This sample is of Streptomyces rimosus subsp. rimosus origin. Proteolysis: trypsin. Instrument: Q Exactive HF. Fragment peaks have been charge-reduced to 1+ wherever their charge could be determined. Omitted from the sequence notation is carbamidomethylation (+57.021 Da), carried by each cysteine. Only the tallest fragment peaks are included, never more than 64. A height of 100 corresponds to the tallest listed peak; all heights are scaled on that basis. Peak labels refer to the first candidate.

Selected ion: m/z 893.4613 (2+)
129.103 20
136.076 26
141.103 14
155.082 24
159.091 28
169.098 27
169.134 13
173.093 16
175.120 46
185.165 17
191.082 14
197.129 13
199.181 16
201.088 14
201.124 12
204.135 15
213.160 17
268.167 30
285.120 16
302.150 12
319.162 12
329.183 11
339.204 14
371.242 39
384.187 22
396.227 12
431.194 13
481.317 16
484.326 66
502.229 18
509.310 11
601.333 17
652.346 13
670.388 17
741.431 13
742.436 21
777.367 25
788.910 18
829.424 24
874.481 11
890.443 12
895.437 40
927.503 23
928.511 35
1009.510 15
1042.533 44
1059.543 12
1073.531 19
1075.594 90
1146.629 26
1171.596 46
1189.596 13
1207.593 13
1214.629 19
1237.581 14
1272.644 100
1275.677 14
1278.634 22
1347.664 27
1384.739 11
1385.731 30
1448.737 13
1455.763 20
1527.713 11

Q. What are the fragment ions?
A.
- y1, 175.12
- y3, 371.24
- y4, 484.33
- y6, 670.39
- y7, 741.43
- y8, 927.50
- y9, 1042.53
- y12, 1384.74
- y13, 1455.76
- b5-H2O, 384.19
- W immonium, 159.09

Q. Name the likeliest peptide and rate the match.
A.
1. SGVSALTQDWAADLPVR (confidence 99%)

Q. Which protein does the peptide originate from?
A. 3-oxoacyl-[acyl-carrier-protein] synthase 2 (fabF5, A0ABY3Z8A9), residues 35 to 51.